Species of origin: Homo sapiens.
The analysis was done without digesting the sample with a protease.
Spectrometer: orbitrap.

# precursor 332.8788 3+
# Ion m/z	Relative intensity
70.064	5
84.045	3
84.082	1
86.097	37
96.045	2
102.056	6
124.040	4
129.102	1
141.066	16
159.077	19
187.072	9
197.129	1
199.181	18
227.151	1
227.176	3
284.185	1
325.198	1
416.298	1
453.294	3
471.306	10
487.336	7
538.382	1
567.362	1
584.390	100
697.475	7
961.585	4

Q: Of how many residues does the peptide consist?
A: It has 9 residues.

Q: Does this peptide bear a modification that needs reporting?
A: Negative.

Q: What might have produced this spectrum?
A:
1. GELLPARKI [99%]

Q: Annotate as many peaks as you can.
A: {"584.390": "y5", "86.097": "imm(L/I)", "159.077": "a2", "199.181": "int(LL-CO)", "187.072": "b2", "487.336": "y4", "697.475": "y6", "102.056": "imm(E)", "70.064": "imm(P)", "227.176": "int(LL)", "84.045": "imm(E-H2O)", "453.294": "int(PARK)", "325.198": "int(PAR)", "567.362": "y5-NH3", "84.082": "imm(K-NH3)", "284.185": "y5-NH3++", "416.298": "y3"}

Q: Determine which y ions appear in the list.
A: y3, y4, y5 and y6.